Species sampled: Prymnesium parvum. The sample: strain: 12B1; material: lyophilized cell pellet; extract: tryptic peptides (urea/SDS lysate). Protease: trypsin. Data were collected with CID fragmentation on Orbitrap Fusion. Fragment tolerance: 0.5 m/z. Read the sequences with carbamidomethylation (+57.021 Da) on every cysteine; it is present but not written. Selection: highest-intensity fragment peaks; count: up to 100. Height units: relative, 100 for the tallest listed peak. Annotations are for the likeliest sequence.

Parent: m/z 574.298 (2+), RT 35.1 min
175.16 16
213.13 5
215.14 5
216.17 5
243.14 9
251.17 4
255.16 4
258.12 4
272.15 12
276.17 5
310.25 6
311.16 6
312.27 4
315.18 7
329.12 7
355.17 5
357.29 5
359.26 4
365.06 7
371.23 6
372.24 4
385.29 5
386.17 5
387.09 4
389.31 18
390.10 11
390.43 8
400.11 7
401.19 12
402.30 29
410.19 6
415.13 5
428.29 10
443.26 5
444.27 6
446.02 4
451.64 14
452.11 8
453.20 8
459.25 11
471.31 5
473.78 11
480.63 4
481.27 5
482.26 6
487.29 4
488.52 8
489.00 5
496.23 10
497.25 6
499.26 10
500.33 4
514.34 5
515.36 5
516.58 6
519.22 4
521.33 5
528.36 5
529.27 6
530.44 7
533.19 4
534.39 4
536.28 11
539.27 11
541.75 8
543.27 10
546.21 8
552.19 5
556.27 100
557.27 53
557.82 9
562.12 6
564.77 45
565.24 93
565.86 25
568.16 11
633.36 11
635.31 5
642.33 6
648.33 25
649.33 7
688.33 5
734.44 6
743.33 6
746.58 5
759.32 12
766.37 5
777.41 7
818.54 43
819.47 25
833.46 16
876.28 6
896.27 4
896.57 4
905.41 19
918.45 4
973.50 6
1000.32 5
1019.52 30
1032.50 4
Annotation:
175.16 → y1
389.31 → y3
633.36 → y5
833.46 → y7
1019.52 → y9
315.18 → b3
402.30 → b4
515.36 → b5
759.32 → b7
973.50 → b9
385.29 → b4-NH3
565.24 → parent-H2O++
Proposed sequence: KGESIEDTIR (99%)
Elemental formula: C47H82N14O19
Theoretical neutral mass: 1146.5881 Da
Matched intensity: 23%
Backbone bonds with an ion: 6 of 9
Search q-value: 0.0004
Source protein: aspartate carbamoyltransferase (AB1Y20_010463, A0AB34ISB7)
Position in protein: 96-105
Organism: Prymnesium parvum